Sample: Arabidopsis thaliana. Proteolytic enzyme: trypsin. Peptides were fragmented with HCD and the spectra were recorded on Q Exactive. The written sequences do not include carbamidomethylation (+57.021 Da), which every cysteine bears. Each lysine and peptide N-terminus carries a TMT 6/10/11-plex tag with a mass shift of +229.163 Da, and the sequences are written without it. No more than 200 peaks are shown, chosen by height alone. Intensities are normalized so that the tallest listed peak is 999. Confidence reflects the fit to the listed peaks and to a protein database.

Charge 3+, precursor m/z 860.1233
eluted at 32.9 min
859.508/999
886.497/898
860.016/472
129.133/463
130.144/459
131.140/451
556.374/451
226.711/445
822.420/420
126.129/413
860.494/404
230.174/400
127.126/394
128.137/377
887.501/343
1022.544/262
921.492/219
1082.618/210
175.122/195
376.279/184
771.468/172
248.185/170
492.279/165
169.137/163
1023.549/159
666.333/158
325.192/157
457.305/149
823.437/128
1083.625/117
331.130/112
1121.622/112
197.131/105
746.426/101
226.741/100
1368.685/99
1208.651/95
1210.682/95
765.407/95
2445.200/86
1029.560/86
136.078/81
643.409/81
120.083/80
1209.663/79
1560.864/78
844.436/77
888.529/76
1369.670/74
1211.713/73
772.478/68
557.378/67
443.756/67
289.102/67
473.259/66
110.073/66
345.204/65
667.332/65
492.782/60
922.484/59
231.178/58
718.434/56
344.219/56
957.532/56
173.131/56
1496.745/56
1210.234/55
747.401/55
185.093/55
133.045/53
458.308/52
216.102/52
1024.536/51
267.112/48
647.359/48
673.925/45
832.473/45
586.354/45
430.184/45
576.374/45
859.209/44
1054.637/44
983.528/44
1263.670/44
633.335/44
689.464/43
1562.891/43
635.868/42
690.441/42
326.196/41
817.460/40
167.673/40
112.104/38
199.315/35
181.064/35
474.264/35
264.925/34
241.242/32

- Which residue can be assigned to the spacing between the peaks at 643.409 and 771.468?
  A residue mass of 128.059, that of glutamine (Q), matches the observed gap of 128.059.

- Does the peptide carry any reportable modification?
  No, there is none to report.

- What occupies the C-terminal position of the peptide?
  It is arginine (R).

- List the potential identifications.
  {"NLVSQDPVQCSVTVGVSQFER": 0.99}

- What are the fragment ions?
  y1	175.122
y5	666.333
y6	765.407
y7	822.420
y8	921.492
y9	1022.544
y10	1121.622
y11	1208.651
y12	1368.685
y13	1496.745
b1	344.219
b2	457.305
b3	556.374
b4	643.409
b5	771.468
b6	886.497
b8	1082.618
b9	1210.682
a8	1054.637
internal PV-CO	169.137
internal PV	197.131
internal SQ	216.102
internal QC	289.102
internal PVQ	325.192
internal SQD	331.130
imm. F	120.083
imm. C(cam)	133.045
tag ion	230.174
reporter	126.129
reporter	127.126
reporter	128.137
reporter	129.133
reporter	130.144
reporter	131.140
tag ion+i	231.178
internal PVQ+i	326.196
b2+i	458.308
b3+i	557.378
y5+i	667.332
b5+i	772.478
y7+i	823.437
b6+i	887.501
y8+i	922.484
y9+i	1023.549
y9+2i	1024.536
b8+i	1083.625
y11+i	1209.663
y12+i	1369.670

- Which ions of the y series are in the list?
  y1, y5, y6, y7, y8, y9, y10, y11, y12 and y13.

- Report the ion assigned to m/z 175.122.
  The ion observed at m/z 175.122 is y1. It represents the last residue (R), charge 1+.

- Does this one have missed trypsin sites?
  No missed sites.

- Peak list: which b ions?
  b1, b2, b3, b4, b5, b6, b8 and b9.